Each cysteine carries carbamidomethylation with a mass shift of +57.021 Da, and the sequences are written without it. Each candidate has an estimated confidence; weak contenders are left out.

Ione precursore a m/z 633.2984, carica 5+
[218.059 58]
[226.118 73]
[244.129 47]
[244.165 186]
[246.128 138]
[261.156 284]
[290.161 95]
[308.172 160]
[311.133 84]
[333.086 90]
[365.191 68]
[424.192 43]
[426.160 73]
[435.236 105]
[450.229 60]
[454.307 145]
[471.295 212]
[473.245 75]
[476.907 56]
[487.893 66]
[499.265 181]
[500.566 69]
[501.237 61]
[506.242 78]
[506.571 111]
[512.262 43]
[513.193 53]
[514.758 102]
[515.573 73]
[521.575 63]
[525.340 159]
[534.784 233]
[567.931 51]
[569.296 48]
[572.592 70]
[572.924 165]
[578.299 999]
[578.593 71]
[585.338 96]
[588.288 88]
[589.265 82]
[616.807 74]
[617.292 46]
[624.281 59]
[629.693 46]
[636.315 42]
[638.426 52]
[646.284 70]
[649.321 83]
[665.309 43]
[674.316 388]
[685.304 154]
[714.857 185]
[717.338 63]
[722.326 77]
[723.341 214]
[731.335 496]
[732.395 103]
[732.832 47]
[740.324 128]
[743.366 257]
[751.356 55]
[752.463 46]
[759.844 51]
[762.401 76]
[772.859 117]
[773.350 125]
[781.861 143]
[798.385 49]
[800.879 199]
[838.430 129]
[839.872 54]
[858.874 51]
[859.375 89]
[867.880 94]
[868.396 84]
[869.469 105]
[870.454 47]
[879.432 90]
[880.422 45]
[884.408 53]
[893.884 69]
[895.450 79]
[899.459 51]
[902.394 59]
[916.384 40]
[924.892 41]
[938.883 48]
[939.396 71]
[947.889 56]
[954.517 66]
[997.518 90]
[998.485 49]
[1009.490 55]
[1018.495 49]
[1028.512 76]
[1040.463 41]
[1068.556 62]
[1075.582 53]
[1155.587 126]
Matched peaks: y2 +NK at 261.16; y4 +PL at 471.30; y5 +N at 585.34; y6 +F at 732.40; y7 +H at 869.47; y7++ at 435.24; y9 +GA at 997.52; y9++ at 499.27; y10 +A at 1068.56; y10++ at 534.78; y11 +S at 1155.59; y11++ at 578.30; y13++ +CI at 714.86; y13+++ at 476.91; y14++ +G at 743.37; y15++ +N[Deamidated] at 800.88; y16+++ +T at 567.93; y24+++ at 884.41; b3 +GLH at 308.17; b4 +G at 365.19; b5 +F at 512.26; b6 +H at 649.32; b7 +I at 762.40; b8 +H at 899.46; b8++ at 450.23; b9 +E at 1028.51; b9++ at 514.76; b10++ +F at 588.29; b11++ +G at 616.81; b12++ +D at 674.32; b13++ +N at 731.34; b13+++ at 487.89; b14++ +T at 781.86; b14+++ at 521.58; b16++ +N[Deamidated]G at 867.88; b17++ +C at 947.89; y2-NH3 at 244.13; y11-H2O++ at 569.30; b3-H2O at 290.16; b12-H2O++ at 665.31; b13-H2O++ at 722.33; b14-H2O++ at 772.86; b14-NH3++ at 773.35; b16-H2O++ at 858.87; b16-NH3++ at 859.38; b17-H2O++ at 938.88; b17-NH3++ at 939.40; parent-H2O^5 at 629.69; internal-GC at 218.06; internal-N[Deamidated]GC at 333.09
Best hit: GLHGFHIHEFGDNTN[Deamidated]GCISAGAHFNPLNK
Estimated confidence: high
Could also be: none found
Molecular formula: C139H200N42O42S
Theoretical neutral mass: 3161.4526 Da
Explained intensity: 63%
Bonds covered: 23 of 28
Source protein: Superoxide dismutase [Cu-Zn] (PSYICH_LOCUS7006, A0A9P0CWJ3)
Location: 41-69
Species: Psylliodes chrysocephalus
Order not fixed by the main ion series: G1-H3, G21-A22, P26-L27, N28-K29

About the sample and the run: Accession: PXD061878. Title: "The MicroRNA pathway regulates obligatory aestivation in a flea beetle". Species sampled: Psylliodes chrysocephalus. Sample details: material: whole body, adult females (pool of 4). Digestion protease: trypsin. MS2 spectra: HCD, acquired on Q Exactive.